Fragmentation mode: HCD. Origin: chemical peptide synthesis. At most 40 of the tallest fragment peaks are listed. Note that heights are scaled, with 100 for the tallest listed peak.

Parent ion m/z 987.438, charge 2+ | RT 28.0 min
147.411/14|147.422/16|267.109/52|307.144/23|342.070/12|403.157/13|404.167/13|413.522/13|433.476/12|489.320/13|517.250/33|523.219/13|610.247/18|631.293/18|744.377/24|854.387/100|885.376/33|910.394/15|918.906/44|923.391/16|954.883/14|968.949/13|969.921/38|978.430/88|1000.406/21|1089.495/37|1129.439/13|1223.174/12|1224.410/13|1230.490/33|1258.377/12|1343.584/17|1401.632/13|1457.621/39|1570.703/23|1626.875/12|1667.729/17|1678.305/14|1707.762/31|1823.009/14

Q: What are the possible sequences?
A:
- HEHLNLTEDFQSSEC[+57.0215]K | 99%

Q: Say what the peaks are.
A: 267.109 -> b2 | 307.144 -> y2 | 404.167 -> b3 | 517.250 -> b4 | 523.219 -> y4 | 610.247 -> y5 | 631.293 -> b5 | 744.377 -> b6 | 854.387 -> y14^2+ | 885.376 -> y7 | 910.394 -> y15-17^2+ | 918.906 -> y15^2+ | 978.430 -> prec-18^2+ | 1000.406 -> y8 | 1089.495 -> b9 | 1129.439 -> y9 | 1230.490 -> y10 | 1343.584 -> y11 | 1457.621 -> y12 | 1570.703 -> y13 | 1667.729 -> b14 | 1707.762 -> y14

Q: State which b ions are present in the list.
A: b2, b3, b4, b5, b6, b9 and b14.

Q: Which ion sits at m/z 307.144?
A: At m/z 307.144: y2, corresponding to the last 2 residues (CK), charge 1+.

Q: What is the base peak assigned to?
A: Peak m/z 854.387 -> y14^2+: the last 14 residues (HLNLTEDFQSSECK), charge 2+.

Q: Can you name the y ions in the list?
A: y2, y4, y5, y7, y8, y9, y10, y11, y12, y13, y14 and y15.